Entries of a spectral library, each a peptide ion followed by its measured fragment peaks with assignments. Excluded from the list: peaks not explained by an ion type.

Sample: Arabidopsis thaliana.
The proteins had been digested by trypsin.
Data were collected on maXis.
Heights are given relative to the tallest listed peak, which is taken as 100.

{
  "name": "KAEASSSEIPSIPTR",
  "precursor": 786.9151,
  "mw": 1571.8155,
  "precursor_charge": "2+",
  "mz": [373.218, 487.248, 670.385, 777.909, 783.474, 999.550, 1173.607, 1244.646, 1444.740],
  "abundance": [31, 21, 100, 17, 55, 28, 49, 26, 33],
  "ann": ["y3", "b5", "y6", "prec-H2O(2+)", "y7", "y9", "y11", "y12", "y14"]
}
Estimated confidence: confident, 99%